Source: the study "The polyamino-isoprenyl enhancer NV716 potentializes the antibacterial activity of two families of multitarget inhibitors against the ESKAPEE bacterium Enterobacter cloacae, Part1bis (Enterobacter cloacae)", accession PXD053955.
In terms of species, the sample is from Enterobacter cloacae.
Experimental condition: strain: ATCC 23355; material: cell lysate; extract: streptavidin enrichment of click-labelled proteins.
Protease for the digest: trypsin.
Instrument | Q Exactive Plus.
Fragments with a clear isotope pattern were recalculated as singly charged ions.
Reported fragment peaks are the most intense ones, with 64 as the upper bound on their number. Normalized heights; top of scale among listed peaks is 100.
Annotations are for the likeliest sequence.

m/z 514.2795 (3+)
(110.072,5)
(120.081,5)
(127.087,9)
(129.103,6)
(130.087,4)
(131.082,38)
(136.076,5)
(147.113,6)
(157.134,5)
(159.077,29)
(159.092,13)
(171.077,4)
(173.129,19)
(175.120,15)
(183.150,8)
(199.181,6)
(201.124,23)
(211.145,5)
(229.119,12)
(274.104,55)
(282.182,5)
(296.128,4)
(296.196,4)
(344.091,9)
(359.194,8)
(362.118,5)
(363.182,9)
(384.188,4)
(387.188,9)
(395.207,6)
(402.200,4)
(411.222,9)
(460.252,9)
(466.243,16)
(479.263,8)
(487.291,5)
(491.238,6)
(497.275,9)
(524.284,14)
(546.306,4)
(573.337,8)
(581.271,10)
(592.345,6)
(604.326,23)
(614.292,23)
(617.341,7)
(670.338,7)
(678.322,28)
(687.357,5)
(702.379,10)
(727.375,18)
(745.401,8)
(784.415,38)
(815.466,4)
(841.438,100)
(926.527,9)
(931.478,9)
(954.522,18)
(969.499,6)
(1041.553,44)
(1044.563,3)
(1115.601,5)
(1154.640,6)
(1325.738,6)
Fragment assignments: imm. H at 110.072; y1-H2O at 129.103; y1-NH3 at 130.087; imm. Y at 136.076; y1 at 147.113; imm. W at 159.092; b3-NH3 at 296.128; y7 2+ at 466.243; b5-H2O at 479.263; b5 at 497.275; y4 at 546.306; b6-H2O at 592.345; y5 at 617.341; y6 at 745.401; y7 at 931.478; y8 at 1044.563; y9 at 1115.601; y11 at 1325.738
Best candidate: QSPLALWQAHYVK (prob. 90%)
Modified residues: none; Intensity explained: 15%; Cleavages seen: 8 of 12; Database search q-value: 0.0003; Observed mass: 1539.817 Da